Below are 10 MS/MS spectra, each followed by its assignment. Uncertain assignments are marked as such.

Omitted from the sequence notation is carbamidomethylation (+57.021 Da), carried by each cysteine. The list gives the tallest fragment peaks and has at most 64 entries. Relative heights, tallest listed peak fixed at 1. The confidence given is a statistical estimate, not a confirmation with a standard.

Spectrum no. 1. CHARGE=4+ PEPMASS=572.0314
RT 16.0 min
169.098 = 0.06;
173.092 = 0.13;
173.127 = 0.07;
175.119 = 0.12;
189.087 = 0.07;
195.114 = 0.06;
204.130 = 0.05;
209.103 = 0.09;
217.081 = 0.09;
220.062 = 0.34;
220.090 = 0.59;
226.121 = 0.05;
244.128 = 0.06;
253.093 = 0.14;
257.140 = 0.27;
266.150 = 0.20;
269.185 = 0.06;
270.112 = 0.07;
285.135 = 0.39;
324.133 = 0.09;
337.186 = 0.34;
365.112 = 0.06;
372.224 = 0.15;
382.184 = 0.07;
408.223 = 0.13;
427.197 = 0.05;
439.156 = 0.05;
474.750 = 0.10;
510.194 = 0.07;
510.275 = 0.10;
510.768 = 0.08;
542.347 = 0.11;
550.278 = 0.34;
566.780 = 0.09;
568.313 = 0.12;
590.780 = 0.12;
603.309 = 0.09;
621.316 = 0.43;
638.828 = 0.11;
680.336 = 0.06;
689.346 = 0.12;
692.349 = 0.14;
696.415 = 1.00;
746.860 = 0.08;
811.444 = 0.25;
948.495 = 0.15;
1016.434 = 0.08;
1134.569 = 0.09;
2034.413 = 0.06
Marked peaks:
y4: 372.224
y7 +PAR: 696.415
y8 +D: 811.444
y9 +H: 948.495
y9²⁺: 474.750
y10²⁺ +A: 510.275
y11 +D: 1134.569
y12²⁺ +A: 603.309
y13²⁺ +A: 638.828
y14²⁺ +T: 689.346
y15²⁺ +D: 746.860
b2 +HF: 285.135
b3 +P: 382.184
b5 +PA: 550.278
b6 +A: 621.316
b7 +A: 692.349
y14-H2O²⁺: 680.336
a2: 257.140
internal-PA: 169.098
internal-AT: 173.092
internal-TD-CO: 189.087
internal-PP: 195.114
internal-AH: 209.103
internal-TD: 217.081
internal-PGA: 226.121
internal-AAT: 244.128
internal-HD: 253.093
internal-PPA: 266.150
internal-PPAA: 337.186
internal-PPAAA: 408.223
internal-DAHD: 439.156
Candidates:
* HFPPAAATDTAADAHDPARPGAK (prob. 99%)
Calculated monoisotopic mass: 2284.0985 Da

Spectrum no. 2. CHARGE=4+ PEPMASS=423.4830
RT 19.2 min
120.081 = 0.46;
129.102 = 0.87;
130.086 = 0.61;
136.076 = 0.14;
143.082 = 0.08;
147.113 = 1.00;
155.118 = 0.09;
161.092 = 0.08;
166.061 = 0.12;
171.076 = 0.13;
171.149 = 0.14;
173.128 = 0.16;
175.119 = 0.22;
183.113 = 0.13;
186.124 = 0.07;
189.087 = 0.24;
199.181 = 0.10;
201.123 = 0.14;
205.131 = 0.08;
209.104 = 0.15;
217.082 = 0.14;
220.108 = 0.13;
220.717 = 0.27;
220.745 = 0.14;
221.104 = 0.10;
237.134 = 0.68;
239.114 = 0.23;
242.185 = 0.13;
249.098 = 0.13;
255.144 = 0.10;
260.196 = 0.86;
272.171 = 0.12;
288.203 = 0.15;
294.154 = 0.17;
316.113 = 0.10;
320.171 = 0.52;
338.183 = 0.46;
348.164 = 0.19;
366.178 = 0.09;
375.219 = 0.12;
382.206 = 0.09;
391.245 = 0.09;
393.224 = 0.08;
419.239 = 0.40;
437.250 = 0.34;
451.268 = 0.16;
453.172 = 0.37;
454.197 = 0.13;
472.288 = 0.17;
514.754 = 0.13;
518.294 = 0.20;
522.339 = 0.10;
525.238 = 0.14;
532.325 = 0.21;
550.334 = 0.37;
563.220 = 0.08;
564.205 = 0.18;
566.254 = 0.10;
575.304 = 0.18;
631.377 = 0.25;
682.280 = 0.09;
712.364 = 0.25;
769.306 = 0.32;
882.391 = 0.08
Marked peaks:
y1 +K: 147.113
y2 +I: 260.196
y3 +D: 375.219
y5 +AE: 575.304
y6 +H: 712.364
y9²⁺ +STQ: 514.754
b2 +VH: 237.134
b3 +T: 338.183
b4 +V: 437.250
b5 +L: 550.334
y1-H2O: 129.102
y1-NH3: 130.086
y2-H2O: 242.185
b3-H2O: 320.171
b4-H2O: 419.239
b5-H2O: 532.325
a5: 522.339
internal-ST-CO: 161.092
internal-ST-H2O: 171.076
internal-TV-CO: 173.128
internal-TV-H2O: 183.113
internal-ST: 189.087
internal-TV: 201.123
internal-HA: 209.104
internal-HT-H2O: 221.104
internal-HT: 239.114
internal-AED: 316.113
internal-HTVL: 451.268
internal-HAED: 453.172
Candidates:
* VHTVLISTQHAEDIK (prob. 99%)
Calculated monoisotopic mass: 1689.9050 Da

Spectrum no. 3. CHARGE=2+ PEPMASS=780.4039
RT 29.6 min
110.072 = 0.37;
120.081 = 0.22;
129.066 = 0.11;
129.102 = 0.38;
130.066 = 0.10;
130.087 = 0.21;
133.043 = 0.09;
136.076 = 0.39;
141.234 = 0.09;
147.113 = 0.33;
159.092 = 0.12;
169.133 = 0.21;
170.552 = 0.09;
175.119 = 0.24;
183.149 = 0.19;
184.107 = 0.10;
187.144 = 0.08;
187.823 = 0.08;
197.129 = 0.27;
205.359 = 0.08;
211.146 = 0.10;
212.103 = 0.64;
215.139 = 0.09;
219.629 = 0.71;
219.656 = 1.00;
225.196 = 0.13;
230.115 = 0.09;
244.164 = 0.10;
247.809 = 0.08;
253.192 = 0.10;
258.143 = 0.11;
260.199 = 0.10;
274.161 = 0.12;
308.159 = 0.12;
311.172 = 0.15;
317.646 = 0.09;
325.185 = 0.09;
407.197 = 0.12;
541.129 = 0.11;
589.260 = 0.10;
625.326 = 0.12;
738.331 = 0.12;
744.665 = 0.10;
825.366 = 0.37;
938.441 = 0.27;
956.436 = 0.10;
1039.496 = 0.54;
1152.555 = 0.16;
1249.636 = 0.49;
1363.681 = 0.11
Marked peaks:
y1 +K: 147.113
y3 +ME: 407.197
y6 +TTE: 738.331
y7 +S: 825.366
y9 +TI: 1039.496
y11 +PL: 1249.636
y11²⁺: 625.326
y12 +N: 1363.681
b2 +VP: 197.129
b3 +N: 311.172
y1-H2O: 129.102
y1-NH3: 130.087
y2-H2O: 258.143
a2: 169.133
internal-NPL: 325.185
Candidates:
* VPNPLTISTTEMEK (prob. 99%)
Calculated monoisotopic mass: 1558.7913 Da

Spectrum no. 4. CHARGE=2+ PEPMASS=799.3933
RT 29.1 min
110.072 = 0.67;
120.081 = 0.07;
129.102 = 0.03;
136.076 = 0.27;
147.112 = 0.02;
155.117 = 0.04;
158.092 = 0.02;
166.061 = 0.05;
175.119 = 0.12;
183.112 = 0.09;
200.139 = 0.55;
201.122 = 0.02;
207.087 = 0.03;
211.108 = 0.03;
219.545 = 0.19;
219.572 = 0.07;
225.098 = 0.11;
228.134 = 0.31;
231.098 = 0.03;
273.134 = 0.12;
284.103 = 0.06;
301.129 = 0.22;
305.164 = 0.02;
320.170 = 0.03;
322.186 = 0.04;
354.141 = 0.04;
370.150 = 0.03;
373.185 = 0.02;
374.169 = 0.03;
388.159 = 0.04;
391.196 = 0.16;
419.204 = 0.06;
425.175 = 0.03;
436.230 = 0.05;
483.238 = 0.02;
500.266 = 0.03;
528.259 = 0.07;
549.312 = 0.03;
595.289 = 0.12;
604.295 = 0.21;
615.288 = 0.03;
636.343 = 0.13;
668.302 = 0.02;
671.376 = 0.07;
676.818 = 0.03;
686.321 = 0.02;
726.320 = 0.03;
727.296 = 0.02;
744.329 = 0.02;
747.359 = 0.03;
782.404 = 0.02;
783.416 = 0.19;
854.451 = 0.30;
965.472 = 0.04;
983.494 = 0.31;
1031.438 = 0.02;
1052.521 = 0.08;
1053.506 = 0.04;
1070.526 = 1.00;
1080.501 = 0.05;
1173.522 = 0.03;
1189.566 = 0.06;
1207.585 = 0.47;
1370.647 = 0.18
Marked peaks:
y1 +R: 175.119
y2 +F: 322.186
y3 +N: 436.230
y4 +I: 549.312
y5 +S: 636.343
y6 +F: 783.416
y7 +A: 854.451
y8 +E: 983.494
y9 +S: 1070.526
y10 +H: 1207.585
y10²⁺: 604.295
y11 +Y: 1370.647
b2 +NL: 228.134
b3 +Y: 391.196
b4 +H: 528.259
b5 +S: 615.288
b6 +E: 744.329
y1-NH3: 158.092
y2-NH3: 305.164
y3-NH3: 419.204
y9-H2O: 1052.521
y9-NH3: 1053.506
y10-H2O: 1189.566
y10-H2O²⁺: 595.289
y11-H2O²⁺: 676.818
b2-NH3: 211.108
b3-H2O: 373.185
b3-NH3: 374.169
b6-H2O: 726.320
a2: 200.139
internal-SI-H2O: 183.112
internal-SI: 201.122
internal-HS-H2O: 207.087
internal-HS: 225.098
internal-YH-CO: 273.134
internal-YH: 301.129
internal-HSE: 354.141
internal-YHS-H2O: 370.150
internal-YHS: 388.159
internal-HSEA: 425.175
imm(H): 110.072
imm(F): 120.081
imm(Y): 136.076
Candidates:
* NLYHSEAFSINFR (prob. 99%)
Calculated monoisotopic mass: 1596.7685 Da

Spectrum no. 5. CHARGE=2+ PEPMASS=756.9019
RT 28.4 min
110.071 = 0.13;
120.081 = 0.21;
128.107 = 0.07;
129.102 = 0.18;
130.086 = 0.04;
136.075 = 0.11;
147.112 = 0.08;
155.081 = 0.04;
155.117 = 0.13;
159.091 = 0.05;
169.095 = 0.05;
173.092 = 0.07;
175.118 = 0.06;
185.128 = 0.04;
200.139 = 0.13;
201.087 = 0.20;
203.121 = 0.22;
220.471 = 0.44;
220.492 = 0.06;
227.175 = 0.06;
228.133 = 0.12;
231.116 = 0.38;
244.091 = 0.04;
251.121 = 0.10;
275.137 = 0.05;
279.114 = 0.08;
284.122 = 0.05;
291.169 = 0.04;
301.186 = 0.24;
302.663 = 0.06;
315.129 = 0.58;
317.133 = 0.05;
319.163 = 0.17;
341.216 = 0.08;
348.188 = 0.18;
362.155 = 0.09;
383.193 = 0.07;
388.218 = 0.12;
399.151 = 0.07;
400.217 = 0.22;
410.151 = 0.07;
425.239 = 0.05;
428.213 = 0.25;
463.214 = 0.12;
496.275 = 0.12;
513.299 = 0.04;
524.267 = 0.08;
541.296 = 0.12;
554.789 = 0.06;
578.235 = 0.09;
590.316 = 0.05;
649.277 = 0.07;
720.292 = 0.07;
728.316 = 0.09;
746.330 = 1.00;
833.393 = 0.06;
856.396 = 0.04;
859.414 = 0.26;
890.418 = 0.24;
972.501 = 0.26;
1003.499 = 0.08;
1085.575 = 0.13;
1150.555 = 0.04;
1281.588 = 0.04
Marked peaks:
y1 +K: 147.112
y3 +SG: 291.169
y4 +G: 348.188
y5 +D: 463.214
y6 +D: 578.235
y7 +A: 649.277
y8 +P: 746.330
y9 +I: 859.414
y10 +I: 972.501
y11 +I: 1085.575
b2 +AE: 201.087
b3 +N: 315.129
b4 +L: 428.213
b5 +I: 541.296
y1-H2O: 129.102
y1-NH3: 130.086
y8-H2O: 728.316
b5-NH3: 524.267
a2: 173.092
a4: 400.217
a5: 513.299
internal-PA: 169.095
internal-NL-CO: 200.139
internal-LI: 227.175
internal-NL: 228.133
internal-EN: 244.091
internal-PAD: 284.122
internal-NLI: 341.216
internal-PADD: 399.151
Candidates:
* AENLIIIPADDGSGK (prob. 99%)
Calculated monoisotopic mass: 1511.7831 Da

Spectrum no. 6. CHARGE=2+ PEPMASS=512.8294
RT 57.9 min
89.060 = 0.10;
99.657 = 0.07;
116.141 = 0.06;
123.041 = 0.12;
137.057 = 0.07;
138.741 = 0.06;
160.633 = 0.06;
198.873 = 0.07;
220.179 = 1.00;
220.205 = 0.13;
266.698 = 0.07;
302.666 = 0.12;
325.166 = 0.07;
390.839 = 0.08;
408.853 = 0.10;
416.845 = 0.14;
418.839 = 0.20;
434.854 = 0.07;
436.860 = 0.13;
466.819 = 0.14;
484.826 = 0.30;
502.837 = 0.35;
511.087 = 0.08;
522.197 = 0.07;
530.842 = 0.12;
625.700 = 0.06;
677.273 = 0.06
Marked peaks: none
Candidates: not identified

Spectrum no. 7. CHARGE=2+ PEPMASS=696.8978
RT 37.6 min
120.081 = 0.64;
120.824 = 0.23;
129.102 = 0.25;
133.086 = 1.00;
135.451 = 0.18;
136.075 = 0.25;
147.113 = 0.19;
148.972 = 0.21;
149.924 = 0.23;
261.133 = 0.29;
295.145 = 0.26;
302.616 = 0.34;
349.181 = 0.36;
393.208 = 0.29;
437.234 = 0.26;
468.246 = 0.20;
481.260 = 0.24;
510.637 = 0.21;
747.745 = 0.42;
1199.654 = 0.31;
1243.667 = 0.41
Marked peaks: none
Candidates: no peptide assigned

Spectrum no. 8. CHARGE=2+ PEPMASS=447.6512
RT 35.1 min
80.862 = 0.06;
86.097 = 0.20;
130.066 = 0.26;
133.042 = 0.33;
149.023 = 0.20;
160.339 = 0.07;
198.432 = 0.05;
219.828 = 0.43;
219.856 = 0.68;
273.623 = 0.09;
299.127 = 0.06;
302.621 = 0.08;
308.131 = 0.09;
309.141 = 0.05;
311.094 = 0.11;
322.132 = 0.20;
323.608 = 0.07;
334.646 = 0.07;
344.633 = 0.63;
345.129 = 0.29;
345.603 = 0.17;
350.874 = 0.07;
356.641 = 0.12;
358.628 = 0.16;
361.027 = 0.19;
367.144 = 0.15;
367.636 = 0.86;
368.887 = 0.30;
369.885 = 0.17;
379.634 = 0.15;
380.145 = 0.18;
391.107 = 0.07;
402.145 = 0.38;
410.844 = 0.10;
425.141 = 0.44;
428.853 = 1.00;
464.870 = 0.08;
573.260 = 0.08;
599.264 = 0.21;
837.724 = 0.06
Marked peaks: none
Candidates: unassigned

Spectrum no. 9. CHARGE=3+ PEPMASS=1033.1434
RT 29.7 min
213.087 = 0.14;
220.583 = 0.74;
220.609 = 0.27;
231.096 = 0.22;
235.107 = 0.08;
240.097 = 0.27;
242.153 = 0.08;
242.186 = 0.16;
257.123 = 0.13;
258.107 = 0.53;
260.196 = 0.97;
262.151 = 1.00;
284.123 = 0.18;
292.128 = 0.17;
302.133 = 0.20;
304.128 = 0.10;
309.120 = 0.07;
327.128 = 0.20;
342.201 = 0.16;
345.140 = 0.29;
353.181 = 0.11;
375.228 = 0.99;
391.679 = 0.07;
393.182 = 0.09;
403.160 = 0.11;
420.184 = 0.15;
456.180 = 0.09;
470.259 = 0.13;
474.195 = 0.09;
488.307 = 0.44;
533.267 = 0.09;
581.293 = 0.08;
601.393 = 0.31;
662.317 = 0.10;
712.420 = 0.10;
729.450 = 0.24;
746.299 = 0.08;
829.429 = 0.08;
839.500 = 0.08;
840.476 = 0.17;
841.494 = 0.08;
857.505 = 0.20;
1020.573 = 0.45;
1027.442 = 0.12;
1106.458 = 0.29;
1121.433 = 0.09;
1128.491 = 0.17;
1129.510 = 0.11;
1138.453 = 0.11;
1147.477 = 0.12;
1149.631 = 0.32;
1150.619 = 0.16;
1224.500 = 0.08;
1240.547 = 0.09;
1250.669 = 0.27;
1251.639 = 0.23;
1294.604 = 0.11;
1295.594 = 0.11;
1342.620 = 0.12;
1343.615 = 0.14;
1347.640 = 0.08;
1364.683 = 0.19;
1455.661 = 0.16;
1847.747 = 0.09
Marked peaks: none
Candidates: no reliable match

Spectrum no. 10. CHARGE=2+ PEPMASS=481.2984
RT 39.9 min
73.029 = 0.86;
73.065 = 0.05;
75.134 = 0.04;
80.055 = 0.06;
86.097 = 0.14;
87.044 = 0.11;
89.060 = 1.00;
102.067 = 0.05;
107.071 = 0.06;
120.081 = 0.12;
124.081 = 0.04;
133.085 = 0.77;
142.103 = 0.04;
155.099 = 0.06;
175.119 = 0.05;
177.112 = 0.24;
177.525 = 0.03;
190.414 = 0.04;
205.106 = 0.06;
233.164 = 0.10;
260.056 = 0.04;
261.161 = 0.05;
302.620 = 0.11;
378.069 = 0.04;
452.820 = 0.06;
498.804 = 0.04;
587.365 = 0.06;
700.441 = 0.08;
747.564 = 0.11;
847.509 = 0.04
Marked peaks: none
Candidates: unknown

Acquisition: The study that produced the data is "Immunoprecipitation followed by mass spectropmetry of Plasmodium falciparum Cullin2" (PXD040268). Material from Plasmodium falciparum 3D7 was analysed. The study identifies interaction partners of Plasmodium falciparum Cullin-2 by anti-HA immunoprecipitation and mass spectrometry. Parasites expressing HA-tagged Cullin-2 (cDDHA knock-in, kept on trimethoprim) were compared with wild-type parasite control immunoprecipitates in three experiments. Recorded for this sample: material: asexual blood-stage parasites (saponin-isolated); extract: anti-HA immunoprecipitate. Proteins were subjected to digestion with trypsin. Run on Q Exactive HF, fragmented with HCD.